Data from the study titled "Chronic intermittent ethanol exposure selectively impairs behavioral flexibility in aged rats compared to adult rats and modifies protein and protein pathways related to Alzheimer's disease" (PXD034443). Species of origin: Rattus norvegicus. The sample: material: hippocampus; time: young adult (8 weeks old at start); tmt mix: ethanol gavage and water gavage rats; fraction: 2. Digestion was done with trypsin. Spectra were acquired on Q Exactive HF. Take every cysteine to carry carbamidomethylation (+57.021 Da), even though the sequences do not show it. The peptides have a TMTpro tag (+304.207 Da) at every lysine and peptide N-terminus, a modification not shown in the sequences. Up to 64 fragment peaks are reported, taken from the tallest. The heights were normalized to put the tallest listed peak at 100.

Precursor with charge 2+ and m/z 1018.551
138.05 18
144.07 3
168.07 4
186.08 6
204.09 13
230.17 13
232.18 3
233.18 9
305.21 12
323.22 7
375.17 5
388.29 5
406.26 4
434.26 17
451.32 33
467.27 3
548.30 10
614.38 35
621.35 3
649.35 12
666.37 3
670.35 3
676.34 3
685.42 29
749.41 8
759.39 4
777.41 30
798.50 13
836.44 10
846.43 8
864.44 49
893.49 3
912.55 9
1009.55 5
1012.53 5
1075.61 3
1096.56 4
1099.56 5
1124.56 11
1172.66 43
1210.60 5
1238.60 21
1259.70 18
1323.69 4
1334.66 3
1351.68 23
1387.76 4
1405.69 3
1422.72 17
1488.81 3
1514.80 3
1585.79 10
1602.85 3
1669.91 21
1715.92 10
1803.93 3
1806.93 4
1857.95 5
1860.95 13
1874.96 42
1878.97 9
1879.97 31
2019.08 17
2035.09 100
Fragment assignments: y1 (451.32); y2 (614.38); y3 (685.42); y4 (798.50); y5 (912.55); y6 (1075.61); y7 (1172.66); y8 (1259.70); y9 (1387.76); y10 (1488.81); y11 (1602.85); b1 (434.26); b2 (548.30); b3 (649.35); b4 (777.41); b5 (864.44); b7 (1124.56); b8 (1238.60); b9 (1351.68); b10 (1422.72); b11 (1585.79); b4-H2O (759.39); b5-H2O (846.43); b9-NH3 (1334.66); b10-NH3 (1405.69); a1 (406.26); a3 (621.35); a4 (749.41); a5 (836.44); a7 (1096.56); a8 (1210.60); a9 (1323.69); precursor-H2O 2+ (1009.55); int PYN (375.17); cleaved tag (305.21)
Peptide call: ENTQSPYNLAYK (confidence 99%)
Elemental formula: C79[13C]14H144N18[15N]4O28; Calculated monoisotopic mass: 2035.0872 Da; Explained intensity: 56%; Bonds covered: 11 of 11; From protein: Renin receptor (Atp6ap2, Q6AXS4); Residues: 287-298; Cleavage: one end was not made by the enzyme; Residues whose order the peaks leave open: none